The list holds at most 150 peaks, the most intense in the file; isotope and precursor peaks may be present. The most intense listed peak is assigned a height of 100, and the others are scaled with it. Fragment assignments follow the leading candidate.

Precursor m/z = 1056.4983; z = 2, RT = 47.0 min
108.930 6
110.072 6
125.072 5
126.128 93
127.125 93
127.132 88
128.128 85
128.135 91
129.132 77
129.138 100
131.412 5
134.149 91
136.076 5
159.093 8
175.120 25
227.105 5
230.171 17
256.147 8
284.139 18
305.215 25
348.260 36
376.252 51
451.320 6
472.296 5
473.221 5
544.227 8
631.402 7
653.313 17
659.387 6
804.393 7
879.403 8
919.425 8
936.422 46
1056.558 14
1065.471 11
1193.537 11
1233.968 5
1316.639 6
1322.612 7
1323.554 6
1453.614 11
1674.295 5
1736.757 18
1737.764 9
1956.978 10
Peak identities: 126.128 reporter ion; 127.125 reporter ion; 127.132 reporter ion; 128.128 reporter ion; 128.135 reporter ion; 129.132 reporter ion; 129.138 reporter ion; 134.149 reporter ion; 136.076 immonium Y; 159.093 immonium W; 175.120 y1; 227.105 int. PE; 256.147 int. PW-CO; 284.139 int. PW; 305.215 whole tag; 348.260 a1; 376.252 b1; 473.221 y3-NH3; 544.227 int. PWME; 631.402 a3; 653.313 y4; 659.387 b3; 879.403 y6; 936.422 y7; 1065.471 y8; 1193.537 y9; 1453.614 y11; 1736.757 y13; 1737.764 y13 13C
Proposed peptides:
#1 [TMTpro]-APWMEQEGPEYWER	very strong
Mods: a TMTpro tag on the N-terminus
Precursor mass error: +3.7 ppm
Intensity explained: 90%
Cleavages seen: 8 of 13
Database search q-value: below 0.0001

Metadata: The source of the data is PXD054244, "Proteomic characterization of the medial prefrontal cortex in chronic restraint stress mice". The sample was prepared from Mus musculus. Recorded for this sample: material: medial prefrontal cortex. Digestion was done with trypsin. Acquired on Orbitrap Fusion Lumos.